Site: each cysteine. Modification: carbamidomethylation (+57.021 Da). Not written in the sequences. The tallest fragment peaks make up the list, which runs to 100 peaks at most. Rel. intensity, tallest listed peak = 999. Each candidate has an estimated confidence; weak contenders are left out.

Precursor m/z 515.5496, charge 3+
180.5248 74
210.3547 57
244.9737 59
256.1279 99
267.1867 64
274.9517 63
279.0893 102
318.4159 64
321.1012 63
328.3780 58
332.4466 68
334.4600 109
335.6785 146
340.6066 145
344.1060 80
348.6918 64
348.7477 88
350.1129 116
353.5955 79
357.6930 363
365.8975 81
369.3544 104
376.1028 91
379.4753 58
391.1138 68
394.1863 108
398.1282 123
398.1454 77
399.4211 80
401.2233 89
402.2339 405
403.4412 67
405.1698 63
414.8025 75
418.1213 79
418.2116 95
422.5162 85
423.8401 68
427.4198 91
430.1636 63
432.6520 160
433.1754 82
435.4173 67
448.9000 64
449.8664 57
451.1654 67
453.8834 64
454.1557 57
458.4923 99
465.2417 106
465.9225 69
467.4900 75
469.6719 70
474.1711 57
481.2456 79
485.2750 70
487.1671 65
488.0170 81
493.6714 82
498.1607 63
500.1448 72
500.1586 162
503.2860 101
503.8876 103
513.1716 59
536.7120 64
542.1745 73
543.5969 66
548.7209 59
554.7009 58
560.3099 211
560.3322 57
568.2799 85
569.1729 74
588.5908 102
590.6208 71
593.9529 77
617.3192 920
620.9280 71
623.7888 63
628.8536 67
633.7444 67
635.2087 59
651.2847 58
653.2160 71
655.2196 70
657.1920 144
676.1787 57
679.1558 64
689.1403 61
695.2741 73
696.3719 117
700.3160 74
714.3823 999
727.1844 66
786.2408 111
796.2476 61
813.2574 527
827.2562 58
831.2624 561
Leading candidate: DEDHCSSPGGTPASK (highly likely)
Molecular formula: C60H93N19O27S | Calculated mass: 1543.6209 Da | Mass error: +3.9 ppm | Matched intensity: 42% | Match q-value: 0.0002 | Observed mass: 1543.627 Da
Ions assigned: 714.38: y8 | 617.32: y7 | 831.26: b7 | 813.26: b7-H2O | 402.23: y4 | 357.69: y8++ | 560.31: y6 | 500.16: internal DHCS | 657.19: b5 | 696.37: y8-H2O | 503.29: y5 | 256.13: internal GTP | 481.25: internal PGGTPA | 485.28: y5-H2O | 348.69: y8-H2O++

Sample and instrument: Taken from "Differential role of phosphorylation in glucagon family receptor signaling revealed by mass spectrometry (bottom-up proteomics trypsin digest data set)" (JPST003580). The sample was sourced from Homo sapiens. Sample conditions: strain: FreeStyle 293-F; material: cells; treatment: biotinylated GCGR antagonist; dose: 1 µM; time: 10 min. Digestion of the proteins employed trypsin.